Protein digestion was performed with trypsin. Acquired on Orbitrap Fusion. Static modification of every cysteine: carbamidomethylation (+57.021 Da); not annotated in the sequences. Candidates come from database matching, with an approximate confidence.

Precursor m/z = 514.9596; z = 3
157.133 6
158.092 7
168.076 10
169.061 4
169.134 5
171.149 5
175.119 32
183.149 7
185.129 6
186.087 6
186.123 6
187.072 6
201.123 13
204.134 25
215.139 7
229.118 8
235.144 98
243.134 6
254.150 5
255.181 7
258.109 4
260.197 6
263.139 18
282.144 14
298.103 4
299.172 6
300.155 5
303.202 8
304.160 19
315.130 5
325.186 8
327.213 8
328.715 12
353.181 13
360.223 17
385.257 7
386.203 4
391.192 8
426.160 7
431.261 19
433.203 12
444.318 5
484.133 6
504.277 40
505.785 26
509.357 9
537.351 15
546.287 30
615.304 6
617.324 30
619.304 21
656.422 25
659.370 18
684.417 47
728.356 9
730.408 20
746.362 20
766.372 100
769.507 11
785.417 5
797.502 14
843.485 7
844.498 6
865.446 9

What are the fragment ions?
y2 = 204.134 | y3 = 303.202 | y4 = 360.223 | y5 = 431.261 | y7 = 617.324 | y8 = 746.362 | b3 = 327.213 | b5 = 537.351 | b6 = 684.417 | b7 = 797.502 | y2-H2O = 186.123 | y8-H2O = 728.356 | a5 = 509.357 | a6 = 656.422 | a7 = 769.507 | int GEA = 258.109 | int LEG-H2O = 282.144 | int LEG = 300.155 | int GEAG = 315.130

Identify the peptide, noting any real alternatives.
LGRPLFLEGEAGVGK [99%]
Probable second peptide in the scan: QGLALLEER, charge 2, m/z 514.79; its peaks: y1 = 175.119 | b2 = 186.087 | b3 = 299.172 | y2 = 304.160 | y3 = 433.203 | y4 = 546.287 | y5 = 659.370 | y6 = 730.408